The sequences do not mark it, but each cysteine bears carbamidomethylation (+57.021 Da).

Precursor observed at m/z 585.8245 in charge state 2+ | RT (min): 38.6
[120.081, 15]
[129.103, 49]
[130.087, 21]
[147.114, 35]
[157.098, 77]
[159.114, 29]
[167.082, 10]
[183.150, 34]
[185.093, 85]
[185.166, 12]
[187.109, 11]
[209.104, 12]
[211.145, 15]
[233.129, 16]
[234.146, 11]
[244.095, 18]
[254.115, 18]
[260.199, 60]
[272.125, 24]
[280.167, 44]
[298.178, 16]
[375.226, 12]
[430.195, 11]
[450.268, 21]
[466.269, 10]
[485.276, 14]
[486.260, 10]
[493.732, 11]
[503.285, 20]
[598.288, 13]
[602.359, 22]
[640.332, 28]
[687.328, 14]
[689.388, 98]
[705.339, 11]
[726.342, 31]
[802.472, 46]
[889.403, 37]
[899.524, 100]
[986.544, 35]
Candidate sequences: {"SPSPLSVQDLK": "99%"}
Precursor mass error: +4.5 ppm; Share of listed intensity explained: 80%; Bond coverage: 9 of 10; Taxon: Homo sapiens; Observed mass: 1169.634 Da; Residues whose order the peaks leave open: S1-P2
Fragment matches: 129.10 is y1-H2O, 130.09 is y1-NH3, 147.11 is y1, 157.10 is a2, 159.11 is int SV-CO, 167.08 is b2-H2O, 183.15 is int PL-CO, 185.09 is b2, 187.11 is int SV, 211.15 is int PL, 244.10 is int QD, 254.12 is b3-H2O, 260.20 is y2, 272.13 is b3, 280.17 is int SPL-H2O, 298.18 is int SPL, 375.23 is y3, 430.20 is int SVQD, 450.27 is y8++, 485.28 is y4-H2O, 486.26 is y4-NH3, 503.29 is y4, 602.36 is y5, 640.33 is int PLSVQD, 689.39 is y6, 802.47 is y7, 899.52 is y8

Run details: The sample was taken from Homo sapiens. Frag. method: HCD.